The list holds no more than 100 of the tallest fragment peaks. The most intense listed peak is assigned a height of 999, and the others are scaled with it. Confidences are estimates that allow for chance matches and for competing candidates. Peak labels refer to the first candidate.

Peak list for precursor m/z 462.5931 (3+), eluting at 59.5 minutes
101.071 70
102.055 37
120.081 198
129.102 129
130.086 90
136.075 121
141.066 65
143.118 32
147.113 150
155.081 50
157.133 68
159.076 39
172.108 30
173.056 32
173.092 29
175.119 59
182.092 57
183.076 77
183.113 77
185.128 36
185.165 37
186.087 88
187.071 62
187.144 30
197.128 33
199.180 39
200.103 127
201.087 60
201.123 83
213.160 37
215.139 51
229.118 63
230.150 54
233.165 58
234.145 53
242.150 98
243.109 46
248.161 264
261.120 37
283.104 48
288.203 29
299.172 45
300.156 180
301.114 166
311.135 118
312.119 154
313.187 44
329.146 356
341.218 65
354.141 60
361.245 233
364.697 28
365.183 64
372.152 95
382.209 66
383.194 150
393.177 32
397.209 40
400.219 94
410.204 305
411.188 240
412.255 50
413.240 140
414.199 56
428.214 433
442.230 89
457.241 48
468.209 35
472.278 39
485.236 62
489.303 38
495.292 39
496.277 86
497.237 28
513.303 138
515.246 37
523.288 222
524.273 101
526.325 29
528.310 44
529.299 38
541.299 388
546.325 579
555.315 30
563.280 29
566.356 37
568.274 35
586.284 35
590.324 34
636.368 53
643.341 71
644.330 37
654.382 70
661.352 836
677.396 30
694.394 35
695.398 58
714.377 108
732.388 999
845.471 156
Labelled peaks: {"147.11": "y1+", "248.16": "y2+", "361.25": "y3+", "489.30": "y4+", "546.33": "y5+", "661.35": "y6+", "732.39": "y7+", "845.47": "y8+", "200.10": "b2+", "329.15": "b3+", "428.21": "b4+", "541.30": "b5+", "654.38": "b6+", "129.10": "y1-H2O+", "130.09": "y1-NH3+", "230.15": "y2-H2O+", "472.28": "y4-NH3+", "528.31": "y5-H2O+", "529.30": "y5-NH3+", "643.34": "y6-H2O+", "644.33": "y6-NH3+", "714.38": "y7-H2O+", "182.09": "b2-H2O+", "183.08": "b2-NH3+", "311.14": "b3-H2O+", "312.12": "b3-NH3+", "410.20": "b4-H2O+", "411.19": "b4-NH3+", "523.29": "b5-H2O+", "524.27": "b5-NH3+", "636.37": "b6-H2O+", "101.07": "a1+", "172.11": "a2+", "400.22": "a4+", "513.30": "a5+", "157.13": "internal LA-CO", "159.08": "internal AD-CO", "173.06": "internal DG", "173.09": "internal AE-CO", "185.13": "internal LA", "185.17": "internal VL-CO", "186.09": "internal GQ", "187.07": "internal AD", "187.14": "internal LT-CO", "197.13": "internal LT-H2O", "201.09": "internal AE", "201.12": "internal EV-CO", "213.16": "internal VL", "215.14": "internal LT", "229.12": "internal EV", "242.15": "internal QL", "299.17": "internal GQL", "300.16": "internal AEV", "301.11": "internal DGQ", "372.15": "internal ADGQ", "413.24": "internal AEVL", "414.20": "internal DGQL", "102.06": "imm. E"}
Top hit: QAEVLLADGQLTK (likely, 70%); or QAEVILADGQLTK (unlikely, 25%)

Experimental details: The biological source of the sample is Lathyrus oleraceus. Sample conditions: material: chloroplast membrane fraction; extract: sucrose gradient membrane fraction, in-gel tryptic digest. enzyme=trypsin. Instrument for these spectra: Orbitrap Eclipse.